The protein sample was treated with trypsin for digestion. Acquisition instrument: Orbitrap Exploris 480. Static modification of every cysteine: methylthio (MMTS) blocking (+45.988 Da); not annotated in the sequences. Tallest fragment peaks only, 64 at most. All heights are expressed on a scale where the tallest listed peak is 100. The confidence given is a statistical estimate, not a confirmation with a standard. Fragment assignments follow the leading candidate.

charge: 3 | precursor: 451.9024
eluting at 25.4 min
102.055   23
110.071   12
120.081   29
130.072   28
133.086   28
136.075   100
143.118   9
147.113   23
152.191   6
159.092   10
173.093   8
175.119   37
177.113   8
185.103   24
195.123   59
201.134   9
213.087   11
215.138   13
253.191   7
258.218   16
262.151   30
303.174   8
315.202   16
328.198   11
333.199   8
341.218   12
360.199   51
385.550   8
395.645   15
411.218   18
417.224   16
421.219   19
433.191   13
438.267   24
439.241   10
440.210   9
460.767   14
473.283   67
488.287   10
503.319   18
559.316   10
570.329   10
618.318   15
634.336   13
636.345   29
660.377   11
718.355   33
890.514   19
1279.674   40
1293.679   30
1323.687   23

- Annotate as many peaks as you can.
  {"imm E": 102.055, "b2-H2O^2+": 120.081, "imm Y": 136.075, "y1": 175.119, "y2": 303.174, "b3": 328.198, "y3": 360.199, "y4": 473.283, "y5": 636.345, "b6": 718.355}

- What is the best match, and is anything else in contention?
  KQAFNEYLGQR, 0.99

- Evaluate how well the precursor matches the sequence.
  Against the calculated m/z of 451.9018, the error is +1.2 ppm.

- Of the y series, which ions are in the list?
  y1, y2, y3, y4 and y5.